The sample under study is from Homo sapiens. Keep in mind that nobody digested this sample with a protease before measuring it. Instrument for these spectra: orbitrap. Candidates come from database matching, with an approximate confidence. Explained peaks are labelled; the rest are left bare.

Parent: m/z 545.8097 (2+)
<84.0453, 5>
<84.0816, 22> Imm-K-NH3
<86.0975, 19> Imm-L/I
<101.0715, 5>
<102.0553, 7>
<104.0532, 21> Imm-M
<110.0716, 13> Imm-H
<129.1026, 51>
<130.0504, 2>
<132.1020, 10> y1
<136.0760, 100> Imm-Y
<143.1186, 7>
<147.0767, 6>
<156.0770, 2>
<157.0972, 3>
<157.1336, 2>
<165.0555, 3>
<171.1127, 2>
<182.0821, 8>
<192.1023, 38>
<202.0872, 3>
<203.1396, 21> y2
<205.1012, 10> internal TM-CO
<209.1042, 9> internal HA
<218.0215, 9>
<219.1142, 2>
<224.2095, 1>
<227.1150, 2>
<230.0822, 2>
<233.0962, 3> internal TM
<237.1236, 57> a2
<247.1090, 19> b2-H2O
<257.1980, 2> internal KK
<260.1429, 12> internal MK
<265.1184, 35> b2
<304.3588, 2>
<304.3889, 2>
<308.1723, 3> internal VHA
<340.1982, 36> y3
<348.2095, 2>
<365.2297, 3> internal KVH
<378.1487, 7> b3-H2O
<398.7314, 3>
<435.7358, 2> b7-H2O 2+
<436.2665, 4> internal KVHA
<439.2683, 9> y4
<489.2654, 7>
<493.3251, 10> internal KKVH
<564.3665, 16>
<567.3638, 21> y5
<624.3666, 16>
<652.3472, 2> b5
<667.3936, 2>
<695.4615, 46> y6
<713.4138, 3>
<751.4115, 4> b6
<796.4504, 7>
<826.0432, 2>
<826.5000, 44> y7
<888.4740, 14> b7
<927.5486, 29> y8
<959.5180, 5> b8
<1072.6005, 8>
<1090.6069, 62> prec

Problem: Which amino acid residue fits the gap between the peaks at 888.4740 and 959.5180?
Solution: The peaks are 71.0440 apart, matching alanine (A) with residue mass 71.0371.

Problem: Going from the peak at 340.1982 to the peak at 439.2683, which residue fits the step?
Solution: Difference 99.0701, in line with valine (V) (residue mass 99.0684).

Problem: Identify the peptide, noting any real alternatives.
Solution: YTMKKVHAL
Estimated confidence: very strong, 99%

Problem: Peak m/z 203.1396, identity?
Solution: m/z 203.1396: y2, the last 2 residues (AL), charge 1+.

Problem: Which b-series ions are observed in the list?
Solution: b2, b5, b6, b7 and b8.

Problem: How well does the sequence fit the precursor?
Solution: Using the theoretical m/z of 545.8075, one obtains an error of +4.0 ppm.